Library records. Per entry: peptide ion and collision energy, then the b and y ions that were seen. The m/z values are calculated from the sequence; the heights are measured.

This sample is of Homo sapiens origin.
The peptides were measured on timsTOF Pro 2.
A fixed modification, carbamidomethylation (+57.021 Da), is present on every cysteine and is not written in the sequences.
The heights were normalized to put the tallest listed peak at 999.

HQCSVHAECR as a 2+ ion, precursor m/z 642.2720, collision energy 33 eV
mass_to_charge:335.150 | i:338 | id:y2+; mass_to_charge:535.229 | i:999 | id:y4+; mass_to_charge:672.288 | i:200 | id:y5+;
mass_to_charge:771.357 | i:169 | id:y6+; mass_to_charge:858.389 | i:492 | id:y7+; mass_to_charge:1018.419 | i:492 | id:y8+

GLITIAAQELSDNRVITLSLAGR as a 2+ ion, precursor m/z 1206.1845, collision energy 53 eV
mass_to_charge:503.294 | i:999 | id:y5+; mass_to_charge:640.403 | i:333 | id:b7+; mass_to_charge:768.461 | i:757 | id:b8+;
mass_to_charge:1097.620 | i:757 | id:b11+; mass_to_charge:1199.722 | i:696 | id:y11+; mass_to_charge:1212.647 | i:333 | id:b12+

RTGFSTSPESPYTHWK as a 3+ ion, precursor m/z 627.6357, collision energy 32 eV
mass_to_charge:275.143 | i:631 | id:b5++; mass_to_charge:333.192 | i:405 | id:y2+; mass_to_charge:416.211 | i:481 | id:y6++;
mass_to_charge:459.727 | i:405 | id:y7++; mass_to_charge:462.246 | i:405 | id:b4+; mass_to_charge:470.251 | i:584 | id:y3+;
mass_to_charge:482.230 | i:113 | id:b9++; mass_to_charge:549.278 | i:490 | id:b5+; mass_to_charge:571.299 | i:452 | id:y4+;
mass_to_charge:572.775 | i:565 | id:y9++; mass_to_charge:574.273 | i:867 | id:b11++; mass_to_charge:616.291 | i:226 | id:y10++;
mass_to_charge:650.326 | i:443 | id:b6+; mass_to_charge:710.331 | i:452 | id:y12++; mass_to_charge:734.362 | i:820 | id:y5+;
mass_to_charge:737.358 | i:999 | id:b7+; mass_to_charge:783.865 | i:679 | id:y13++; mass_to_charge:812.376 | i:94 | id:y14++;
mass_to_charge:831.415 | i:754 | id:y6+; mass_to_charge:834.410 | i:122 | id:b8+; mass_to_charge:918.447 | i:349 | id:y7+;
mass_to_charge:963.453 | i:104 | id:b9+; mass_to_charge:1047.489 | i:132 | id:y8+; mass_to_charge:1050.485 | i:264 | id:b10+;
mass_to_charge:1144.542 | i:198 | id:y9+

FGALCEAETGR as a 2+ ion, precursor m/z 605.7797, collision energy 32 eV
mass_to_charge:276.134 | i:99 | id:b3+; mass_to_charge:389.218 | i:540 | id:b4+; mass_to_charge:462.231 | i:225 | id:y4+;
mass_to_charge:533.268 | i:558 | id:y5+; mass_to_charge:549.249 | i:891 | id:b5+; mass_to_charge:662.310 | i:792 | id:y6+;
mass_to_charge:822.341 | i:999 | id:y7+; mass_to_charge:1063.484 | i:216 | id:y10+

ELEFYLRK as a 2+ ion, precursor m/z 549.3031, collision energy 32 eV
mass_to_charge:243.134 | i:38 | id:b2+; mass_to_charge:303.214 | i:252 | id:y2+; mass_to_charge:372.177 | i:107 | id:b3+;
mass_to_charge:416.298 | i:79 | id:y3+; mass_to_charge:519.245 | i:113 | id:b4+; mass_to_charge:579.361 | i:810 | id:y4+;
mass_to_charge:726.430 | i:999 | id:y5+; mass_to_charge:855.472 | i:375 | id:y6+; mass_to_charge:951.493 | i:306 | id:b7+;
mass_to_charge:968.556 | i:82 | id:y7+

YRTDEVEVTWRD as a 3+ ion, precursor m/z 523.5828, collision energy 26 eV
mass_to_charge:476.225 | i:766 | id:y3+; mass_to_charge:536.246 | i:586 | id:b4+; mass_to_charge:577.273 | i:999 | id:y4+;
mass_to_charge:665.289 | i:250 | id:b5+; mass_to_charge:676.341 | i:766 | id:y5+; mass_to_charge:764.357 | i:276 | id:b6+;
mass_to_charge:805.384 | i:86 | id:y6+; mass_to_charge:893.400 | i:95 | id:b7+; mass_to_charge:904.452 | i:250 | id:y7+;
mass_to_charge:992.468 | i:370 | id:b8+